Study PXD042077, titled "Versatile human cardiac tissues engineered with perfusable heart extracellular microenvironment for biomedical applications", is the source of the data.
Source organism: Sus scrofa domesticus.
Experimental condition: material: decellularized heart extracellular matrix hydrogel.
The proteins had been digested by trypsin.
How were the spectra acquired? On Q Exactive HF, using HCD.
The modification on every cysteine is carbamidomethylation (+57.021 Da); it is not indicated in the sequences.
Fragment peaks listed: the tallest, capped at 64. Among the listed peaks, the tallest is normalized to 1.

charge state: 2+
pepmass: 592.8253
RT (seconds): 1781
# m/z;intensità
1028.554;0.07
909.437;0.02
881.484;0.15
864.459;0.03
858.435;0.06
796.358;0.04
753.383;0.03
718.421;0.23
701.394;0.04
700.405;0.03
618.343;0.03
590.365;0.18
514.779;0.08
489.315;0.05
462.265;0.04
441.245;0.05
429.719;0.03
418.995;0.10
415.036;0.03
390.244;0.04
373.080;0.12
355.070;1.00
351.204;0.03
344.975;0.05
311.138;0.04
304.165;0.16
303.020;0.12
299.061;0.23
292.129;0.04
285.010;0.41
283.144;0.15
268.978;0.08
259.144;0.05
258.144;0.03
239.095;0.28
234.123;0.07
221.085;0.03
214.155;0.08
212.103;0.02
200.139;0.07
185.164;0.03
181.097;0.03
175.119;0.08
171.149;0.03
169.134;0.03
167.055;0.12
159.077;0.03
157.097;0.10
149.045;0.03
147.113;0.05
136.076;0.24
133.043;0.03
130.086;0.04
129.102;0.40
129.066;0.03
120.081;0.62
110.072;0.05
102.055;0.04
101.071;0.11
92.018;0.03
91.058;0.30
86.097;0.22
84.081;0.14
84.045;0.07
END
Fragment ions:
147.113: y1
390.244: y3
489.315: y4
590.365: y5
718.421: y6
881.484: y7
441.245: y7++
1028.554: y8
514.779: y8++
157.097: b2
304.165: b3
130.086: y1-NH3
700.405: y6-H2O
701.394: y6-NH3
351.204: y6-NH3++
864.459: y7-NH3
129.102: a2
84.045: imm(Q-NH3)
84.081: imm(K-NH3)
101.071: imm(Q)
120.081: imm(F)
136.076: imm(Y)
Candidate sequences:
  GVFYQTVSRK [99%]
Molecular formula: C54H85N15O15
Precursor error: +0.9 ppm
Intensity explained: 40%
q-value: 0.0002
Observed mass: 1183.636 Da